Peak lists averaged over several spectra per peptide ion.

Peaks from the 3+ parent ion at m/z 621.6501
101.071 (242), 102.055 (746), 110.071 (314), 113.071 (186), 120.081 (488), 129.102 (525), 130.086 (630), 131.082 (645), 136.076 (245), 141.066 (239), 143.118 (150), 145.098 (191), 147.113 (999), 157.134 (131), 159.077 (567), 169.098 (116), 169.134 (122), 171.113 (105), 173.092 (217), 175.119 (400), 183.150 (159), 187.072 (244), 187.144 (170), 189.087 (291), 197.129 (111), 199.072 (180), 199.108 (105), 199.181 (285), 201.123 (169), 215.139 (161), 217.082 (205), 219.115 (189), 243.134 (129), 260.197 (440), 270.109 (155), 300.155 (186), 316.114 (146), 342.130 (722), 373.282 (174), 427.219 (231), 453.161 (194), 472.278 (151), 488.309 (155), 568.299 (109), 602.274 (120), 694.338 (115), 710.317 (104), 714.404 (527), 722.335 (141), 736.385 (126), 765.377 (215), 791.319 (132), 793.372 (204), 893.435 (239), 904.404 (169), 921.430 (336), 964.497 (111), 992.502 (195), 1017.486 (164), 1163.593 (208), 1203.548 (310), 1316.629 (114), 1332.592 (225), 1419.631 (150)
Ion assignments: {"imm(Q)": 101.071, "imm(E)": 102.055, "y1-H2O": 129.102, "y1-NH3": 130.086, "a2": 131.082, "b2-H2O": 141.066, "y1": 147.113, "b2": 159.077, "y3^2+": 187.144, "y2": 260.197, "b3-H2O": 270.109, "internal PED": 342.130, "y3": 373.282, "y4": 488.309, "internal PEDLI": 568.299, "a7": 694.338, "y6": 714.404, "b7": 722.335, "a8": 765.377, "b8": 793.372, "a9": 893.435, "b9-NH3": 904.404, "b9": 921.430}
Top candidate: ASEGELLAQVEPEDLIK with a sodium ion in place of a proton (+21.982 Da); the site is not settled
Confidence: very strong, 99%
From protein: ATP-dependent Clp protease ATP-binding subunit ClpX (clpX, P0A6H1) | Location: 281-297 | Taxon: Escherichia coli

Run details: Sample from Escherichia coli. The fragmentation method was HCD.